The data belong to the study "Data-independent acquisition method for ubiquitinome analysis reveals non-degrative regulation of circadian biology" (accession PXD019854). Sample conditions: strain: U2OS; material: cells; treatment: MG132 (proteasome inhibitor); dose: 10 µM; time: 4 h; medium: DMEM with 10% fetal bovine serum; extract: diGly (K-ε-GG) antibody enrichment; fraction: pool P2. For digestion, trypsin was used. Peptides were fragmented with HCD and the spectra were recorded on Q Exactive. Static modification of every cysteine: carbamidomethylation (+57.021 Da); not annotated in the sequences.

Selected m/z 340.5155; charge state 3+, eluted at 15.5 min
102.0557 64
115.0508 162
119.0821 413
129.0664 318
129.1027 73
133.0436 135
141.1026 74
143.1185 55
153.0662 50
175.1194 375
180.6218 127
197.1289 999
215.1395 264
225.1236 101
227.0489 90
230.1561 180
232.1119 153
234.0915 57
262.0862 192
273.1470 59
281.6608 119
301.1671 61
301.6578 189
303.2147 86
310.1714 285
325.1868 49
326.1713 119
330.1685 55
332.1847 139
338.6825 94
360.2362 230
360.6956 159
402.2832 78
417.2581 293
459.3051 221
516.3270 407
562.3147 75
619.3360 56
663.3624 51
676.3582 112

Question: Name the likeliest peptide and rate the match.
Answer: EITCVK(gg)R
Match probability: 99%

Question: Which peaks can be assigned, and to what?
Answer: 102.06: a1, 133.04: immonium C(cam), 175.12: y1, 215.14: a2, 225.12: b2-H2O, 326.17: b3-H2O, 330.17: y4-NH3²⁺, 338.68: y4²⁺, 417.26: y2, 516.33: y3, 676.36: y4

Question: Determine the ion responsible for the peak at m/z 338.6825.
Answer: It is y4²⁺ at m/z 338.6825: the last 4 residues (CVKR), charge 2+.

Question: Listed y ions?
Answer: y1, y2, y3 and y4.

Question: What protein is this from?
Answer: tRNA (34-2'-O)-methyltransferase regulator WDR6 (WDR6, Q9NNW5), residues 703 to 709.